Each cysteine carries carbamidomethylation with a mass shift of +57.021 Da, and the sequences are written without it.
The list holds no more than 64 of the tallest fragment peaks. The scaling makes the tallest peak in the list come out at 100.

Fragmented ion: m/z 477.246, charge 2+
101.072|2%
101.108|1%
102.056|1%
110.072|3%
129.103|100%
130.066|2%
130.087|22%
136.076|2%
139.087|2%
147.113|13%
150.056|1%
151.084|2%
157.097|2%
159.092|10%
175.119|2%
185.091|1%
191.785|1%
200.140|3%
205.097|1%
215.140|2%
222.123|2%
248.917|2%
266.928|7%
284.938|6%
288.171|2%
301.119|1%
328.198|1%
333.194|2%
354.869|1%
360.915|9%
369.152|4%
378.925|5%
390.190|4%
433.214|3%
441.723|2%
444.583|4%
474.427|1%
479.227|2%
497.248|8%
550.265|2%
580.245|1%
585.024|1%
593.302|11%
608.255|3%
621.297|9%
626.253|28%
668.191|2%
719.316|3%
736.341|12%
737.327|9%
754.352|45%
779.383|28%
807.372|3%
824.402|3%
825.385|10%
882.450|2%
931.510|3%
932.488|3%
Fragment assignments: {"y1 +K": 147.11, "y2 +W": 333.19, "y6": 754.35, "y7 +K": 882.45, "y7^2": 441.72, "b2 +AK": 200.14, "b3 +Q": 328.20, "b4 +E(na)": 479.23, "b5 +A": 550.27, "b6 +A": 621.30, "b7 +W": 807.37, "y1-H2O": 129.10, "y1-NH3": 130.09, "y6-H2O": 736.34, "y6-NH3": 737.33, "y7-NH3^2": 433.21, "a6": 593.30, "a7": 779.38, "Q immonium": 101.07, "K immonium": 101.11, "W immonium": 159.09}
Peptide call: AKQEAAWK, carrying a sodium ion in place of a proton (+21.982 Da) at an undetermined site (confidence 90%)

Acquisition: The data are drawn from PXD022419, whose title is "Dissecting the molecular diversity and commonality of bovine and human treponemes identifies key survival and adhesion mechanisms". Sample details: material: cell pellet. The enzyme used for digestion was trypsin. The measurements were made on Q Exactive.